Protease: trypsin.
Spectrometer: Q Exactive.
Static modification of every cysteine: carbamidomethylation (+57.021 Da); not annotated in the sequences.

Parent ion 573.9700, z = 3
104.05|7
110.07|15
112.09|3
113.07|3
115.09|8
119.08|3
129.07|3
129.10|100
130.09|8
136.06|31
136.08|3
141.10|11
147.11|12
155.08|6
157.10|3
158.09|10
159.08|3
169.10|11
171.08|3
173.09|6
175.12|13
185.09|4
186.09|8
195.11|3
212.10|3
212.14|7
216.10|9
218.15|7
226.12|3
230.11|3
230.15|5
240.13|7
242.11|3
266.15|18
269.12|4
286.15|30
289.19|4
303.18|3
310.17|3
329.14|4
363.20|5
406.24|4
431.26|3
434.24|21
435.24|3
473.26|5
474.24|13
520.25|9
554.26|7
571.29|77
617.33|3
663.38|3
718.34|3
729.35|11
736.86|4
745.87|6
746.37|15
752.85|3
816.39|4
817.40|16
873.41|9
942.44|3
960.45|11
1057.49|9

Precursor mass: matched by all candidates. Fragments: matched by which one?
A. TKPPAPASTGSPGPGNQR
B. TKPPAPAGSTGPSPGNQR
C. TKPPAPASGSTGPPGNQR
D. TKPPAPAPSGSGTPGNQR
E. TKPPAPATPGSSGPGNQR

Which one? D, TKPPAPAPSGSGTPGNQR. Matched b and y ion counts: 9 for A, 9 for B, 9 for C, 13 for D and 9 for E.

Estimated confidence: 0.90
Matched peaks: imm(R-NH3) 112.09 | y1-NH3 158.09 | y1 175.12 | b2-H2O 212.14 | b2 230.15 | internal-APA 240.13 | internal-PSG 242.11 | internal-PPA 266.15 | internal-PGN 269.12 | y5++ 286.15 | y2 303.18 | b3-NH3 310.17 | internal-PSGS 329.14 | internal-PPAP 363.20 | b4-H2O 406.24 | internal-PPAPA 434.24 | y4 474.24 | y11-H2O++ 520.25 | y5-NH3 554.26 | y5 571.29 | b7 663.38 | y7 729.35 | y16-H2O++ 736.86 | y16++ 745.87 | y8 816.39 | y9 873.41 | y10-H2O 942.44 | y10 960.45 | y11 1057.49